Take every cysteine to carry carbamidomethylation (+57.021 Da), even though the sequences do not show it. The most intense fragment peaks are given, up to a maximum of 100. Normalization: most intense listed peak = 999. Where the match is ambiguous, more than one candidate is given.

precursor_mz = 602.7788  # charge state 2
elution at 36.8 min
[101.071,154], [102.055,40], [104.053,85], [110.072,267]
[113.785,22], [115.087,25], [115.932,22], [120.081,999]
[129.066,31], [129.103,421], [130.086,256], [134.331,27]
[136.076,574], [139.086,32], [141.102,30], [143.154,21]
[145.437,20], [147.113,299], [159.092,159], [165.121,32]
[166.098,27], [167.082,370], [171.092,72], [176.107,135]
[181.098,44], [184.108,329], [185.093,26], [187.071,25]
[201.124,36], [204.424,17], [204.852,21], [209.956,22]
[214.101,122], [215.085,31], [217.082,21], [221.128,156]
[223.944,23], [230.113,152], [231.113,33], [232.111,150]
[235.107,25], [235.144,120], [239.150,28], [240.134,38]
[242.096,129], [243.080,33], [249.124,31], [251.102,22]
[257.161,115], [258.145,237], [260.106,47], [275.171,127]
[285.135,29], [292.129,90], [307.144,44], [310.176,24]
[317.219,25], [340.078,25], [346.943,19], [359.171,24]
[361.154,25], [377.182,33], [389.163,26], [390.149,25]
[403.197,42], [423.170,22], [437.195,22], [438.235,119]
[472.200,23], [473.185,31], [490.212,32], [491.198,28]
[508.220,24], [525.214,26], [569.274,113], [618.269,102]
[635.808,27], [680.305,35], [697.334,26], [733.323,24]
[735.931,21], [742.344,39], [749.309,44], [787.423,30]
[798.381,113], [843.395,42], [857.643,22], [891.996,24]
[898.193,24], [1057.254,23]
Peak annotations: y1 +K = 147.113; y2 +Q = 275.171; y3 +Y = 438.235; y4 +M = 569.274; y5 +Q = 697.334; y6 +T = 798.381; b2 +QM = 260.106; b4 +FT = 508.220; y1-H2O = 129.103; y1-NH3 = 130.086; y2-H2O = 257.161; y2-NH3 = 258.145; y5-NH3 = 680.305; b2-H2O = 242.096; b2-NH3 = 243.080; b3-H2O = 389.163; b3-NH3 = 390.149; b4-H2O = 490.212; b4-NH3 = 491.198; b5-H2O = 618.269; b6-H2O = 749.309; a1 = 101.071; a2 = 232.111; internal FT-CO = 221.128; internal TQ = 230.113; internal FT-H2O = 231.113; internal FT = 249.124; internal YQ = 292.129; internal FTQ-H2O = 359.171; internal TQM = 361.154; internal FTQ = 377.182; internal QMY = 423.170; immonium M = 104.053; immonium F = 120.081; immonium Y = 136.076
Plausible peptides:
  QMFTQMYQK (0.99)
Formula: C53H81N13O15S2
Monoisotopic mass: 1203.5417 Da
Precursor error: +1.2 ppm
Explained intensity: 63%
Protein's organism: Mus musculus
Residues whose order the peaks leave open: Q1-M2

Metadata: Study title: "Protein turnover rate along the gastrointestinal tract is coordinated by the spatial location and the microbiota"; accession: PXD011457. Species: Mus musculus. Conditions of this sample: fraction: SAX fraction pH 3. The protease used was trypsin. Acquired with HCD fragmentation.